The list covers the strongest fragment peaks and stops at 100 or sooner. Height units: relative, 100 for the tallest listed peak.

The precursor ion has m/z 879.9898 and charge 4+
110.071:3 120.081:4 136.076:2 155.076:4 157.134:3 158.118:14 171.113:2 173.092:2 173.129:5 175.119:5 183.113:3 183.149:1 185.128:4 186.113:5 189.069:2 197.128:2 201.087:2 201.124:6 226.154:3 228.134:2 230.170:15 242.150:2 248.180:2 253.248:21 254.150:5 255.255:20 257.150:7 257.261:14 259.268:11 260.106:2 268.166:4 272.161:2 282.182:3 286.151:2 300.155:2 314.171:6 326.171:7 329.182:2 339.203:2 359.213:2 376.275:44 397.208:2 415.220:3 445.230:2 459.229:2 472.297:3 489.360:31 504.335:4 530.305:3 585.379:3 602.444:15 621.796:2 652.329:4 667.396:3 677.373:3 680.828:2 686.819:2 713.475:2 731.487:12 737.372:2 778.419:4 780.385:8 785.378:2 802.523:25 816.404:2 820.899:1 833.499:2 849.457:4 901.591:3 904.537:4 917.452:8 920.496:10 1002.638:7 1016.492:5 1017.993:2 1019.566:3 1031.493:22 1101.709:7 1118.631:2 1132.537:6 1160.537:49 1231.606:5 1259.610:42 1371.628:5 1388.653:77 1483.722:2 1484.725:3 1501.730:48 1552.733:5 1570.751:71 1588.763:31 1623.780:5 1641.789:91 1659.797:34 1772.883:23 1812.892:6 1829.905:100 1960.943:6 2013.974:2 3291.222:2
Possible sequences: {"[+229.1629]-YMQQHNEVELSALGMAIATVVTVAEILK[+229.1629]": "almost certain, 99%"}
Calculated mass: 3515.9137 Da
Intensity explained: 80%
Precursor neutral mass: 3515.930 Da
Explained peaks: Imm-H 110.071 | Imm-Y 136.076 | internal-AL-CO 157.134 | internal-LG 171.113 | internal-AT 173.092 | internal-LS-CO 173.129 | internal-LS-H2O 183.113 | internal-AL 185.128 | internal-GM 189.069 | internal-AE 201.087 | internal-LS 201.124 | whole tag 230.170 | internal-ALG 242.150 | internal-LSA-H2O 254.150 | internal-MQ 260.106 | internal-LSA 272.161 | internal-VAE 300.155 | internal-AEI 314.171 | internal-SALG 329.182 | y1 376.275 | b5++ 459.229 | y2 489.360 | y3 602.444 | b8-NH3++ 621.796 | b3 652.329 | y4-H2O 713.475 | y4 731.487 | b4 780.385 | y5 802.523 | y6 901.591 | b5 917.452 | y7 1002.638 | b16++ 1016.492 | b6 1031.493 | y8 1101.709 | a7 1132.537 | b7 1160.537 | a8 1231.606 | b8 1259.610 | b9-NH3 1371.628 | b9 1388.653 | b10-H2O 1483.722 | b10-H2O 13C 1484.725 | b10 1501.730 | b11-H2O 1570.751 | b11 1588.763 | b12-H2O 1641.789 | b12 1659.797 | b13 1772.883 | b14-NH3 1812.892 | b14 1829.905 | b15 1960.943 | b16-H2O 2013.974

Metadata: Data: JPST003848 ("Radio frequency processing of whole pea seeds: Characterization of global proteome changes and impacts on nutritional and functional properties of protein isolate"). The sample derives from Lathyrus oleraceus subsp. oleraceus. The sample: material: seed protein isolate. enzyme=trypsin. Spectrometer: Q Exactive.